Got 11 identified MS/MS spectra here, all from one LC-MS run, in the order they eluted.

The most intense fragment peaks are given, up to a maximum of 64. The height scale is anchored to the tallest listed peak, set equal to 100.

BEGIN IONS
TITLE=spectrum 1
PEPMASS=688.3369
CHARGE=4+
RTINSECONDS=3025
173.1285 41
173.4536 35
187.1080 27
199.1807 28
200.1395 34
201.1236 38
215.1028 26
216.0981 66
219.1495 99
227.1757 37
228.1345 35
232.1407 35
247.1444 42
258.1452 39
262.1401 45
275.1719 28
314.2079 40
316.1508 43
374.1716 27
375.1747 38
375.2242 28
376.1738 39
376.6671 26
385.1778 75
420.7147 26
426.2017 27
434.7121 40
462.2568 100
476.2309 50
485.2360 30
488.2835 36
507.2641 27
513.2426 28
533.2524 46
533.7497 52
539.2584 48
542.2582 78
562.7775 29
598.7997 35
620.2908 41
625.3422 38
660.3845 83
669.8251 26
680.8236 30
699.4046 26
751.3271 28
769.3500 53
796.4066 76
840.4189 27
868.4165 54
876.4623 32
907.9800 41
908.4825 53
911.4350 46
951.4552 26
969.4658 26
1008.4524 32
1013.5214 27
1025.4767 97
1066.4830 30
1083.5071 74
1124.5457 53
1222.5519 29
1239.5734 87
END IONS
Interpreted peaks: int. VT-CO 173.13; int. VD-CO 187.11; int. NL-CO 200.14; int. VT 201.12; int. VD 215.10; int. TN 216.10; int. NL 228.13; y2-NH3 258.15; y2 275.17; int. TVD 316.15; b7-H2O++ 376.17; b7-NH3++ 376.67; b7++ 385.18; b8-NH3++ 426.20; b8++ 434.71; b9-H2O++ 476.23; b9++ 485.24; y4 488.28; y9++ 513.24; b10-H2O++ 533.25; b10-NH3++ 533.75; b5 539.26; b10++ 542.26; y10++ 562.78; b11++ 598.80; y11++ 620.29; y5 625.34; y12++ 669.83; b7 769.35; y7 796.41; a8 840.42; b8 868.42; y8 911.44; b9-H2O 951.46; b9 969.47; y9-NH3 1008.45; y9 1025.48; b10-NH3 1066.48; b10 1083.51; y10 1124.55; y11-NH3 1222.55; y11 1239.57
Top hit: KGDTHTEVTNLNTVDVNDGNHNVQK via the M+1 peak
Assignment confidence: almost certain
Other possibilities: none close
Modified residues: none | Formula: C112H181N37O44 | Calculated mass: 2748.3063 Da | Species: Fusobacterium nucleatum

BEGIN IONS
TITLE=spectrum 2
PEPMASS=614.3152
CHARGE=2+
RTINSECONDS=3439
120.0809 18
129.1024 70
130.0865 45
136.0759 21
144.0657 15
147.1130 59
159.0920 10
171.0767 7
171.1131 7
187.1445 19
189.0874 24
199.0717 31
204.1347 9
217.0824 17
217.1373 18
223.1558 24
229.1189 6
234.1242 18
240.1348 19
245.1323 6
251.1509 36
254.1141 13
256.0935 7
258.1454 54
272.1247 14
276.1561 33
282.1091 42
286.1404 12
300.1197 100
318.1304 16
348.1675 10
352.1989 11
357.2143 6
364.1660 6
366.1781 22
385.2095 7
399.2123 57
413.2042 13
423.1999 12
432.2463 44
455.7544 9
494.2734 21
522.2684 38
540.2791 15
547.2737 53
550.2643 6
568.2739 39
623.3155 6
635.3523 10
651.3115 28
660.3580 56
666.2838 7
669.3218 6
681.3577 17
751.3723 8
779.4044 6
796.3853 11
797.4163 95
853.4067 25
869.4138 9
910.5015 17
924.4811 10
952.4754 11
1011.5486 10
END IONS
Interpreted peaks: y1-H2O 129.10; y1-NH3 130.09; y1 147.11; a2 189.09; b2-H2O 199.07; b2 217.08; int. IH-CO 223.16; int. ID 229.12; int. IH 251.15; y2-H2O 258.15; int. DGV 272.12; y2 276.16; int. IDG 286.14; b3-H2O 300.12; b3 318.13; int. TIH 352.20; y3-H2O 357.21; int. HID 366.18; int. IDGV 385.21; y7++ 399.21; b4-H2O 413.20; int. HIDG 423.20; y4 432.25; y8++ 455.75; a5 540.28; y5 547.27; b5-H2O 550.26; b5 568.27; y6 660.36; b6 681.36; y7-H2O 779.40; b7 796.39; y7 797.42; b8 853.41; y8 910.50; a9 924.48; b9 952.48; y9 1011.55
Top hit: N(deam)TTIHIDGVEK
Assignment confidence: almost certain
Other possibilities: none close
Modified residues: deamidation on N1 | Formula: C52H86N14O20 | Calculated mass: 1226.6143 Da | Mass error: +1.3 ppm | Species: Fusobacterium nucleatum

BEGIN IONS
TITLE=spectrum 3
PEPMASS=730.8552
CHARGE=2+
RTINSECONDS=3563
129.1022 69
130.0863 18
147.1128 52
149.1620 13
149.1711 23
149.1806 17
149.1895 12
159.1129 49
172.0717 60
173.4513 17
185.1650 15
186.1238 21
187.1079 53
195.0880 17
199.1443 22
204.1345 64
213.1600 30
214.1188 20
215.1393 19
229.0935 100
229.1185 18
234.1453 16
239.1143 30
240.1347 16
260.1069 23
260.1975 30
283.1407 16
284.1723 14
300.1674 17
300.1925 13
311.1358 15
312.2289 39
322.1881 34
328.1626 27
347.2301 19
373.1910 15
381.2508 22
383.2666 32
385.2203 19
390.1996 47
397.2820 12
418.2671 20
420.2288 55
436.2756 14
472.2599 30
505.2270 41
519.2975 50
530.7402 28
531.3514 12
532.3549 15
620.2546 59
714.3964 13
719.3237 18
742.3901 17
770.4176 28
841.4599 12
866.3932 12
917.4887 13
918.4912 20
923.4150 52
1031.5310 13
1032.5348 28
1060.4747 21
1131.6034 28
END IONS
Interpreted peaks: y1-H2O 129.10; y1-NH3 130.09; y1 147.11; a2 159.11; y2-H2O 186.12; b2 187.11; y2 204.13; b3 300.19; y4 390.20; y5 505.23; y10++ 530.74; y6 620.25; a7 714.40; y7 719.32; b7 742.39; b8 841.46; y8 866.39; y9 923.42; y10 1060.47
Top hit: SVLTHGFVN(deam)DGEGK
Assignment confidence: almost certain
Other possibilities: none close
Modified residues: deamidation on N9 | Formula: C63H97N17O23 | Calculated mass: 1459.6943 Da | Mass error: +1.0 ppm | Species: Fusobacterium nucleatum

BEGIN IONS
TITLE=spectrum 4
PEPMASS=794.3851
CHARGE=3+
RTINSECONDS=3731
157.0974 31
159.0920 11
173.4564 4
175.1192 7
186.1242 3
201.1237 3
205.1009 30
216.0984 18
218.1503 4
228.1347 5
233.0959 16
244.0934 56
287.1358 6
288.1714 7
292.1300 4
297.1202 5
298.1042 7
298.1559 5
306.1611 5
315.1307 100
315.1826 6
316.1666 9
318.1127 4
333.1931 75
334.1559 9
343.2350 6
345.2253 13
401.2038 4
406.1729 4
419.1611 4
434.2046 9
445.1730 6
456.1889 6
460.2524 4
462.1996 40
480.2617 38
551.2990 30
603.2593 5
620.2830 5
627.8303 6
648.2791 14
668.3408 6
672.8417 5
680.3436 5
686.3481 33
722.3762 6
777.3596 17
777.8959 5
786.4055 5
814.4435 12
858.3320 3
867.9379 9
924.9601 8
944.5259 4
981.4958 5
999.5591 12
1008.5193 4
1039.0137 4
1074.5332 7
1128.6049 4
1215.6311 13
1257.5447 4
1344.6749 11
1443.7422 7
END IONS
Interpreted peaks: y1 175.12; a2 205.10; b2 233.10; int. MAD 318.11; y3 345.23; int. NYQ 406.17; b4 419.16; y4 460.25; y6-H2O 668.34; y12++ 672.84; y6 686.35; y13++ 722.38; y14-NH3++ 777.90; y14++ 786.41; y7 814.44; y15++ 867.94; y16++ 924.96; y17++ 981.50; y9 999.56; y18++ 1039.01; y19++ 1074.53; y10 1128.60; y11 1215.63; y12 1344.67; y13 1443.74
Top hit: TMADLNYQVESEGKKPEDVAR via the M+1 peak
Assignment confidence: almost certain
Other possibilities: none close
Modified residues: none | Formula: C100H162N28O37S | Calculated mass: 2379.1376 Da | Species: Fusobacterium nucleatum

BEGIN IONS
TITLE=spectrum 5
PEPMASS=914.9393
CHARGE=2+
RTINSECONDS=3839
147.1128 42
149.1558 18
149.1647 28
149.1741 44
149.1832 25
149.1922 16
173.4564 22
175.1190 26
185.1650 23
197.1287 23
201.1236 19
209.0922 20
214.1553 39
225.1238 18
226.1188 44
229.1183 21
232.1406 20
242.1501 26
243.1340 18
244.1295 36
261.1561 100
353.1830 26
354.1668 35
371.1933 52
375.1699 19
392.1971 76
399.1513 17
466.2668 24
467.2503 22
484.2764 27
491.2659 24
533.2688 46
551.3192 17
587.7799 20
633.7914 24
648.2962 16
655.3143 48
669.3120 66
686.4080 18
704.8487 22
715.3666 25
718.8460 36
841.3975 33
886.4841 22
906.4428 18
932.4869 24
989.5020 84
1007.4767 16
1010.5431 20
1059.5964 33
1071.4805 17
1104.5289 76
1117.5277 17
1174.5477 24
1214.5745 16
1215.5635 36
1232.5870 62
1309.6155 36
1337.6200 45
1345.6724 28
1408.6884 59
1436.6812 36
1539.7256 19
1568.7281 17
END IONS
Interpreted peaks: y1 147.11; y2-NH3 244.13; y2 261.16; y3-NH3 375.17; y3 392.20; b4 399.15; y4 491.27; b11++ 587.78; b12++ 669.31; y12++ 715.37; b13++ 718.85; b10 1117.53; b11 1174.55; a12 1309.62; b12 1337.62; a13 1408.69; b13 1436.68
Top hit: APDDKRESFAGYVMNK via the M+1 peak
Assignment confidence: highly likely
Other possibilities: none close
Modified residues: none | Formula: C79H122N22O26S | Calculated mass: 1826.8621 Da | Species: Fusobacterium nucleatum

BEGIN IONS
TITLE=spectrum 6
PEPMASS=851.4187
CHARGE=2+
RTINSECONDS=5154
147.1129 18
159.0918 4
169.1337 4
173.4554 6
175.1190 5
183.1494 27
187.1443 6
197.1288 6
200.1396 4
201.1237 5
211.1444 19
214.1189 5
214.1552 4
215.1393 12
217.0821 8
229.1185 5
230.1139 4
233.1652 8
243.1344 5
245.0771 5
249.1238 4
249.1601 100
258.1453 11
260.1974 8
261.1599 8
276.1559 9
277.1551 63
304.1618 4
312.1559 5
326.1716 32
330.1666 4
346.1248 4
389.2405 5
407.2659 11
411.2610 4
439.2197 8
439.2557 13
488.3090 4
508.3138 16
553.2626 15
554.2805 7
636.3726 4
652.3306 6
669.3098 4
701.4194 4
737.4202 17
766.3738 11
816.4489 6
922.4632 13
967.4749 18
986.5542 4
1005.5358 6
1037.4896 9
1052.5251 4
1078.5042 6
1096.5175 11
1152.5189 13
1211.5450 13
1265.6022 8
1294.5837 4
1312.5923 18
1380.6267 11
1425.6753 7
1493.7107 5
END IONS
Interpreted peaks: y1 147.11; int. LT-CO 187.14; int. LT-H2O 197.13; int. LT 215.14; int. TD 217.08; int. TQ 230.11; int. FL-CO 233.17; int. DE 245.08; int. TF 249.12; a2 249.16; y2 260.20; int. FL 261.16; b2 277.16; int. LTD-H2O 312.16; int. LTD 330.17; int. TDE 346.12; y3 407.27; y4 508.31; y5 636.37; y6 737.42; y8 967.47; y9-H2O 1078.50; y9 1096.52; y10 1211.55; y11-H2O 1294.58; y11 1312.59; y12 1425.68
Top hit: IYLTDEN(deam)DTQTFLK
Assignment confidence: highly likely
Other possibilities: none close
Modified residues: deamidation on N7 | Formula: C76H116N16O28 | Calculated mass: 1700.8145 Da | Mass error: +4.9 ppm | Species: Fusobacterium nucleatum

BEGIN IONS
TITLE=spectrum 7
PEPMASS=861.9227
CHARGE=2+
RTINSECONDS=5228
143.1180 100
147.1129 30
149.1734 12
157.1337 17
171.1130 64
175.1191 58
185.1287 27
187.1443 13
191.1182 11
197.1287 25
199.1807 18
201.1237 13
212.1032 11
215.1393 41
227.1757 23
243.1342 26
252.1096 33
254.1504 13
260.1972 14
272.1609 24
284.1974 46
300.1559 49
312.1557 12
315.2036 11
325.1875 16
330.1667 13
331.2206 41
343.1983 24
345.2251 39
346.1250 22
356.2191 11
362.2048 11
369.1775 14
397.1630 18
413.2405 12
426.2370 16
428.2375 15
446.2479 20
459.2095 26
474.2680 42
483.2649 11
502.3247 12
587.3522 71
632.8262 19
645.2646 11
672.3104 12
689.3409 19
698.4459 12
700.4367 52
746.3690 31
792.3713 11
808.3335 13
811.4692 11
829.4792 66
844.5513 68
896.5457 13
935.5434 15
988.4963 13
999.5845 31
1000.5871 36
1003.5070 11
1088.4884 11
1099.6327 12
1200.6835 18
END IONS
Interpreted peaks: y1 175.12; a2 187.14; b2-H2O 197.13; b2 215.14; y2 331.22; y3-H2O 428.24; y3 446.25; b4 459.21; y10++ 632.83; y6-NH3 672.31; y8 988.50
Top hit: ITEDLYWIGAN(deam)DRR
Assignment confidence: highly likely
Other possibilities: none close
Modified residues: deamidation on N11 | Formula: C76H115N21O25 | Calculated mass: 1721.8373 Da | Mass error: -3.7 ppm | Species: Fusobacterium nucleatum

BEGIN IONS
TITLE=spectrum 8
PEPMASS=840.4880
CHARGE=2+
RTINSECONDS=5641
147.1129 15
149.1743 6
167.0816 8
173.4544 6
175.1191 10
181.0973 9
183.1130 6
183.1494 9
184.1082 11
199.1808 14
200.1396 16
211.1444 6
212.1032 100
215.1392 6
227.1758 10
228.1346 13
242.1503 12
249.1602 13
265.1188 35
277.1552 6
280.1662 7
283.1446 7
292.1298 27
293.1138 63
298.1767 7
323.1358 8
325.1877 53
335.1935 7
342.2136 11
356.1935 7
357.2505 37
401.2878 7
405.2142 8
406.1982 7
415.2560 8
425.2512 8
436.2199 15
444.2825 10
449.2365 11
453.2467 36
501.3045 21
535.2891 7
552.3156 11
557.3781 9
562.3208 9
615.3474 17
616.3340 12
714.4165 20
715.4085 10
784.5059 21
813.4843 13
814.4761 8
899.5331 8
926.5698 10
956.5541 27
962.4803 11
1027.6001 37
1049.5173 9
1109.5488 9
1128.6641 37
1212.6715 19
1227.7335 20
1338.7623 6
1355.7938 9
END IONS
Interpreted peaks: y1 147.11; int. PI-CO 183.15; a2 184.11; int. NL-CO 200.14; int. PI 211.14; b2 212.10; int. TL 215.14; int. NL 228.13; int. LQ 242.15; int. SPI-H2O 280.17; int. SPI 298.18; b3 325.19; int. NLQ 356.19; y3 357.25; int. VTTL 415.26; a4 425.25; b4-NH3 436.22; y4 444.28; b4 453.25; y5 501.30; b5-NH3 535.29; b5 552.32; y6 615.35; y7 714.42; y8 813.48; y9 926.57; y11 1128.66; y12 1227.73; y13-NH3 1338.76; y13 1355.79
Top hit: PNLQVTTLVVNGSPIK
Assignment confidence: almost certain
Other possibilities: none close
Modified residues: none | Formula: C75H130N20O23 | Calculated mass: 1678.9618 Da | Mass error: -0.2 ppm | Species: Fusobacterium nucleatum

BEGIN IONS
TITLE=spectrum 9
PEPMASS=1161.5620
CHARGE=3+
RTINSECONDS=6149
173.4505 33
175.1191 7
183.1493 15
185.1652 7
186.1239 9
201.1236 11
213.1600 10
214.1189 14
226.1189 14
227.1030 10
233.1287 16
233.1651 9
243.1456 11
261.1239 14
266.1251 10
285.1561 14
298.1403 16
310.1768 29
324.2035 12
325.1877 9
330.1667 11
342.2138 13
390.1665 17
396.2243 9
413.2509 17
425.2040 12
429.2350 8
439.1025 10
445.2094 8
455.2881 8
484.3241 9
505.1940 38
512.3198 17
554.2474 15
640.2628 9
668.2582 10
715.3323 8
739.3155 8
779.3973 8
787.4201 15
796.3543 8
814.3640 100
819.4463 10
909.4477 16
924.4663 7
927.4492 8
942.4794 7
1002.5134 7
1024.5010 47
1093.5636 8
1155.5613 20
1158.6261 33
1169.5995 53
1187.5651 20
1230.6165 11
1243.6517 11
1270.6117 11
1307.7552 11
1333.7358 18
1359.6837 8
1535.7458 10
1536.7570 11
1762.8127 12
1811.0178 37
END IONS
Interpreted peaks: b2-NH3 226.12; b2 243.15; int. NVA 285.16; int. PEA 298.14; y2 310.18; b3-H2O 324.20; b3-NH3 325.19; b3 342.21; int. PYE 390.17; b4-NH3 396.22; b4 413.25; y3 425.20; b8-H2O++ 429.24; int. PEAF 445.21; a5 484.32; int. PYED 505.19; b5 512.32; y4 554.25; int. PYEDY 668.26; int. PLPYED 715.33; int. PEAFMY 739.32; y6-H2O 796.35; y6 814.36; y7 927.45; y8 1024.50; b10 1093.56; y9 1187.57; y14 1762.81
Top hit: KNVAVFDTAFHQTMKPEAFMYPLPYEDYK via the M+2 peak
Assignment confidence: highly likely
Other possibilities: KNVAVFDTAFHQ(deam)TMKPEAFMYPLPYEDYK via the M+1 peak (less likely)
Either deamidation, or the instrument picked a heavier isotope.
Modified residues: none | Formula: C163H234N36O45S2 | Calculated mass: 3479.6570 Da | Species: Fusobacterium nucleatum

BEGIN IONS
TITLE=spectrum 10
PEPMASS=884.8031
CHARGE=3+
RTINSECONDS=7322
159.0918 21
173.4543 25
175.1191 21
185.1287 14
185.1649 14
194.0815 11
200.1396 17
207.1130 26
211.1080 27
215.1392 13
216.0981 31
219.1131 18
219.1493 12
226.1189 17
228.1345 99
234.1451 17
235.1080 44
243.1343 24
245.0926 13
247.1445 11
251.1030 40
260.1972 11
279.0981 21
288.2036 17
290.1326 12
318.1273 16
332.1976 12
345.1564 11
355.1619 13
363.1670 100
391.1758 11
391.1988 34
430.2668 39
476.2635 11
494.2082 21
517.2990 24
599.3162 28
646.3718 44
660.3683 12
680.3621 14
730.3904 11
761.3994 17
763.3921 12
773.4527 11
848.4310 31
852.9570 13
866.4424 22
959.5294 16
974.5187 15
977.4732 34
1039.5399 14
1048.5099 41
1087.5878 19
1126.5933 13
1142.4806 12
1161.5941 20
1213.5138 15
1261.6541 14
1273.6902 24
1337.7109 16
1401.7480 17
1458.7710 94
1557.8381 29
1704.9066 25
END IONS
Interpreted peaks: immonium W 159.09; a2 200.14; b2-NH3 211.11; int. GAS 216.10; b2 228.13; y2 260.20; int. QYA 363.17; b3 391.20; y5 660.37; y6 773.45; y15++ 852.96; y7 959.53; y18++ 974.52; y8 1087.59; y10 1273.69; y12 1401.75; y13 1458.77; y14 1557.84; y15 1704.91
Top hit: VQYALEGSVFVGGASVQWLRDELK via the M+1 peak
Assignment confidence: almost certain
Other possibilities: none close
Modified residues: none | Formula: C121H187N31O36 | Calculated mass: 2650.3755 Da | Species: Fusobacterium nucleatum

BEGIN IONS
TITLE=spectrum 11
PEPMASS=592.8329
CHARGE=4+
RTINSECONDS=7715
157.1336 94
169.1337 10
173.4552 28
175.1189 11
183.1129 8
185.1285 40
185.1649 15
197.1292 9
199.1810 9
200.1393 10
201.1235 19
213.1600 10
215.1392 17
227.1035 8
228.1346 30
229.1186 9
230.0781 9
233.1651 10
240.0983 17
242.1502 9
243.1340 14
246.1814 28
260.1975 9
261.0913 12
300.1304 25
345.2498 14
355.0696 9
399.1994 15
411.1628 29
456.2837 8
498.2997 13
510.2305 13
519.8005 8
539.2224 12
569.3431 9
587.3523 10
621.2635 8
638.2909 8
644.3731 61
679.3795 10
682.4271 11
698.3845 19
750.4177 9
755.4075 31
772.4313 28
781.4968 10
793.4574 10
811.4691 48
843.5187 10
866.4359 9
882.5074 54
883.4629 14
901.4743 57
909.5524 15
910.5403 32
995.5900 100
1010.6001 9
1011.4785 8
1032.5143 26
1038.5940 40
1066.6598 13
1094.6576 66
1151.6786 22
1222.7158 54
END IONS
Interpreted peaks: a2 157.13; b2 185.13; int. LV-CO 185.16; int. VQ-CO 200.14; int. LV 213.16; int. LE-CO 215.14; int. VQ 228.13; int. QL 242.15; int. LE 243.13; y2 246.18; int. ME 261.09; int. QGN 300.13; y3 345.25; int. GNQV 399.20; y4-NH3 456.28; b9++ 498.30; y5 587.35; y6 644.37; y7-NH3 755.41; y7 772.43; b8 882.51; y8-H2O 883.46; y8 901.47; b9 995.59; y9 1032.51; a10 1066.66; b10 1094.66; b11 1222.72
Top hit: ALEGLRLELVQLMEQGNQVVK via the M+1 peak
Assignment confidence: almost certain
Other possibilities: none close
Modified residues: none | Formula: C103H179N29O32S | Calculated mass: 2366.2992 Da | Species: Fusobacterium nucleatum

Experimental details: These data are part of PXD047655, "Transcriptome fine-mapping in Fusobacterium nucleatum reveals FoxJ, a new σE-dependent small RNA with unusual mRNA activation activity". The sample was obtained from Fusobacterium nucleatum subsp. nucleatum ATCC 23726. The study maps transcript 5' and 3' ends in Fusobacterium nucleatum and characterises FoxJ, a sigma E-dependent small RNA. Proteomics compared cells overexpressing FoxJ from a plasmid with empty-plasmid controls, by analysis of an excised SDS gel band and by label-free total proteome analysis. Recorded for this sample: strain: ATCC 23726; material: cells; genome: NZ_CP028109.1. Digest: trypsin. Setup: Orbitrap Fusion, HCD.